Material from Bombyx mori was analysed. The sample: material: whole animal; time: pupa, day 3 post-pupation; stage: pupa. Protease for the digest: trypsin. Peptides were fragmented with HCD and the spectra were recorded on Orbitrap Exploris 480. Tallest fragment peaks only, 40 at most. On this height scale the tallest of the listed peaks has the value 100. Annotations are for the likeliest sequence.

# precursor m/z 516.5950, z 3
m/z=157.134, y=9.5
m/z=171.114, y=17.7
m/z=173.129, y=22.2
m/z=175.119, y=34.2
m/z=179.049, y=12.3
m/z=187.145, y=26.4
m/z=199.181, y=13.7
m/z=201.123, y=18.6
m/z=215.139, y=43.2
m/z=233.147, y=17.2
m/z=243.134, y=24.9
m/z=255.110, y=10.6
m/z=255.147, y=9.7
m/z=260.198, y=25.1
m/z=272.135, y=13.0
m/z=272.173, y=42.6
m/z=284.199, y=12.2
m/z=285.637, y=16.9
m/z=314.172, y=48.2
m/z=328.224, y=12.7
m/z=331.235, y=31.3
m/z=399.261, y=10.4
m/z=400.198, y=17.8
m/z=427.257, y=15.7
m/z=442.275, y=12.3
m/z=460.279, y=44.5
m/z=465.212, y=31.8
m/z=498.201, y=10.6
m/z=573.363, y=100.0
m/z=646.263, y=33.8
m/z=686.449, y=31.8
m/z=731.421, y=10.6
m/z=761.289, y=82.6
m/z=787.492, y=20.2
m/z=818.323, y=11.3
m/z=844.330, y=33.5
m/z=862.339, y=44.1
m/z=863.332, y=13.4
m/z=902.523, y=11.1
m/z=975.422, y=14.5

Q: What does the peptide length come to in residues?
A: 13 residues.

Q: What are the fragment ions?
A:
187.145 int. TL-CO
215.139 int. TL
243.134 int. LE
255.110 b2-NH3
260.198 y2
272.135 b2
314.172 int. LEA
328.224 int. TLL
331.235 y3
400.198 b3
427.257 int. LLEA
460.279 y4
498.201 b4-NH3
573.363 y5
646.263 b5
686.449 y6
761.289 b6
787.492 y7
844.330 b7-H2O
862.339 b7
902.523 y8
975.422 b8

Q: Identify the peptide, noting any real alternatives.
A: DRQDMDTLLEAIK (confident)

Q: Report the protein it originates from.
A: Glucose-methanol-choline oxidoreductase N-terminal domain-containing protein (A0A8R1WIU0), residues 581 to 593.

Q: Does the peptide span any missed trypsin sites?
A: 1, after R2.